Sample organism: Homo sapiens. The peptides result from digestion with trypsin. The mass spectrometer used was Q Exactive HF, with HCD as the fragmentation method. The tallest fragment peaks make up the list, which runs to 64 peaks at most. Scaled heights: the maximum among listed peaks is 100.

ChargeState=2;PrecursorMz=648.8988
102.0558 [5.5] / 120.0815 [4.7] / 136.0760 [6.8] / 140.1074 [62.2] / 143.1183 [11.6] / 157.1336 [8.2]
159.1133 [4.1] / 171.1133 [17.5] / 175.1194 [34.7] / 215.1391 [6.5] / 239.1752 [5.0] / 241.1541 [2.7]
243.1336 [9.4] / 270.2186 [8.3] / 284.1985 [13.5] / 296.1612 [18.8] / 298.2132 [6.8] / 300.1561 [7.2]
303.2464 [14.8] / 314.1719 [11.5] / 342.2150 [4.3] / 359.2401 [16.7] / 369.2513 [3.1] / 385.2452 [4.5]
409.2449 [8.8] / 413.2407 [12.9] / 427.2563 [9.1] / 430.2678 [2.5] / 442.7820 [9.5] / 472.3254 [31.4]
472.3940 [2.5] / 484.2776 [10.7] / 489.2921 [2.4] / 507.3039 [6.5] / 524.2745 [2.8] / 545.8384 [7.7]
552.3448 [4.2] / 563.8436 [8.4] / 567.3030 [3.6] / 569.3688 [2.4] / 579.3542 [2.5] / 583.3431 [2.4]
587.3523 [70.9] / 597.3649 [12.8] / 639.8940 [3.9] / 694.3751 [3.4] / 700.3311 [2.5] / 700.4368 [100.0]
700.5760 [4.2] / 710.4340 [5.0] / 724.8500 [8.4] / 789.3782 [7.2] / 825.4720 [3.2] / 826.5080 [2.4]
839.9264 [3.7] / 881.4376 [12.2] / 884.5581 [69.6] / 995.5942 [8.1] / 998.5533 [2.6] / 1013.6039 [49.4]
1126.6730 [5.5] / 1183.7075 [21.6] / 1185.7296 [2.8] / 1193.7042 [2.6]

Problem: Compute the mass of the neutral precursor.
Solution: From (m/z − 1.00728) × 2 we get 1295.783 Da.

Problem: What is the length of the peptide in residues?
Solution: Peptide length = 10 residues.

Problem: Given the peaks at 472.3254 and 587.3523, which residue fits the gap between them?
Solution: The interval measures 115.0269 and matches aspartate (D), residue mass 115.0269.

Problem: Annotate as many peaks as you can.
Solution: 175.1194 -> y1 | 359.2401 -> y2 | 472.3254 -> y3 | 587.3523 -> y4 | 700.4368 -> y5 | 884.5581 -> y6 | 442.7820 -> y6++ | 1013.6039 -> y7 | 507.3039 -> y7++ | 563.8436 -> y8++ | 1183.7075 -> y9 | 171.1133 -> b2 | 284.1985 -> b3 | 413.2407 -> b4 | 597.3649 -> b5 | 825.4720 -> b7 | 342.2150 -> y2-NH3 | 995.5942 -> y7-H2O | 579.3542 -> b5-H2O | 143.1183 -> a2 | 385.2452 -> a4 | 569.3688 -> a5 | 639.8940 -> precursor-H2O++ | 215.1391 -> int LE-CO | 243.1336 -> int LE | 270.2186 -> int K[+56.0262]L-CO | 296.1612 -> int EK[+56.0262]-H2O | 298.2132 -> int K[+56.0262]L | 300.1561 -> int GLE | 314.1719 -> int EK[+56.0262] | 409.2449 -> int LEK[+56.0262]-H2O | 427.2563 -> int LEK[+56.0262] | 484.2776 -> int GLEK[+56.0262] | 102.0558 -> E immonium

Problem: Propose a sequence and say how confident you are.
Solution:
- LGLEK[+56.0262]LDLK[+56.0262]R - 0.90

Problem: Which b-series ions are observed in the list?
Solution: b2, b3, b4, b5 and b7.